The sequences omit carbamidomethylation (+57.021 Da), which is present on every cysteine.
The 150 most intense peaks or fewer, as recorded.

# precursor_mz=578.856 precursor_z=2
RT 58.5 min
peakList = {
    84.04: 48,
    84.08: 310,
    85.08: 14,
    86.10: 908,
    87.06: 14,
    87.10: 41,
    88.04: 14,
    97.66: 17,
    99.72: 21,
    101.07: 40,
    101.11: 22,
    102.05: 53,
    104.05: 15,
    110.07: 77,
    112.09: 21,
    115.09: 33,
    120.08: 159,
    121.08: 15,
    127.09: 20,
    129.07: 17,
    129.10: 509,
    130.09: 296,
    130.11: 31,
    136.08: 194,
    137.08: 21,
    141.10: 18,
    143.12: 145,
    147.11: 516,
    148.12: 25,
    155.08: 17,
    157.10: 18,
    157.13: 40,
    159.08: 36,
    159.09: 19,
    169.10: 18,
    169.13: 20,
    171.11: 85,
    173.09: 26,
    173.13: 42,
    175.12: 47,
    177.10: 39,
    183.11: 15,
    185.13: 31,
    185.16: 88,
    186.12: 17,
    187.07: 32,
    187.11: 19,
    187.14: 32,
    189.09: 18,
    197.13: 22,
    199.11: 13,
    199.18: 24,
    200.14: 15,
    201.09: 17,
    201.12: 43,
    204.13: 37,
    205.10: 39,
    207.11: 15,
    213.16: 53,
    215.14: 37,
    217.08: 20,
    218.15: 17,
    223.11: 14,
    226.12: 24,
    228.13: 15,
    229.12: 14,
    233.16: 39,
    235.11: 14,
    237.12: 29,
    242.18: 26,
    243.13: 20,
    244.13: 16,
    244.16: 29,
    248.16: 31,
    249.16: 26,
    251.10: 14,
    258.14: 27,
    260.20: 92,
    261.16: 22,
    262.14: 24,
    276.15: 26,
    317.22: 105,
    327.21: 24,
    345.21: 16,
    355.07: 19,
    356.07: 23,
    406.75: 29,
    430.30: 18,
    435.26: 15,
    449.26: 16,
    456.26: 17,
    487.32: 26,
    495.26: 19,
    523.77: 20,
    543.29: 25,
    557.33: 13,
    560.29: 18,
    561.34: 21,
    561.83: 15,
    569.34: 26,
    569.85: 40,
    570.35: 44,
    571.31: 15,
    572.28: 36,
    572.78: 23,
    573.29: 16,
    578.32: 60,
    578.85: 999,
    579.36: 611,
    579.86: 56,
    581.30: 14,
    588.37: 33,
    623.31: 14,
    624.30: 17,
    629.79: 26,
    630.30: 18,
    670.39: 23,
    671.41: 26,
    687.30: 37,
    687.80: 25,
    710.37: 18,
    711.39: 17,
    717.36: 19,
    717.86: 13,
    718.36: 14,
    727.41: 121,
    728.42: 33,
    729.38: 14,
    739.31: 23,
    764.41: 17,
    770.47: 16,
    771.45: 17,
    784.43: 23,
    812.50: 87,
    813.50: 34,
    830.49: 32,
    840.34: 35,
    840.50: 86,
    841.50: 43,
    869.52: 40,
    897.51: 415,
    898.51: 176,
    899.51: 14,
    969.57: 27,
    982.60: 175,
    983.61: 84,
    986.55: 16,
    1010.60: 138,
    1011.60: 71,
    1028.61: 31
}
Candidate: AVRELTGLGLK, probability 99%
PTMs: none | Formula: C51H93N15O15 | Theoretical neutral mass: 1155.6976 Da | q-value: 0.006 | Precursor neutral mass: 1155.697 Da
Peak assignments:
  84.04 Imm-E-H2O
  84.08 Imm-K-NH3
  85.08 Imm-K-NH3 isotope
  86.10 Imm-L/I
  87.10 Imm-L/I isotope
  101.11 Imm-K
  102.05 Imm-E
  112.09 Imm-R-NH3
  129.10 y1-H2O+
  130.09 y1-NH3+
  130.11 y1-H2O+ isotope
  143.12 a2+
  147.11 y1+
  148.12 y1+ isotope
  159.08 TG internal
  171.11 b2+
  187.14 LT-CO internal
  197.13 LT-H2O internal
  215.14 LT internal
  228.13 GLG internal
  242.18 y2-H2O+
  243.13 EL internal
  244.16 y5++
  260.20 y2+
  317.22 y3+
  327.21 b3+
  406.75 y8-H2O++
  430.30 y4+
  449.26 b9++
  456.26 b4+
  487.32 y5+
  569.34 b5+
  569.85 p-H2O++
  570.35 p-H2O++ isotope
  578.85 p++
  579.36 p++ isotope
  579.86 p++ 2nd isotope
  588.37 y6+
  670.39 b6+
  710.37 b7-NH3+
  727.41 b7+
  728.42 b7+ isotope
  830.49 y8+
  869.52 a9+
  897.51 b9+
  898.51 b9+ isotope
  969.57 y9-NH3+
  982.60 a10+
  983.61 a10+ isotope
  1010.60 b10+
  1011.60 b10+ isotope

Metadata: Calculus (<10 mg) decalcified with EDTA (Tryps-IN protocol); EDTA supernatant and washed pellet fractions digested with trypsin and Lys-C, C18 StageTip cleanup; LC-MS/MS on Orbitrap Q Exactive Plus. The sample: organism: Homo sapiens; material: dental calculus (archaeological). The protein sample was treated with trypsin for digestion. MS2 spectra: HCD, acquired on Q Exactive Plus.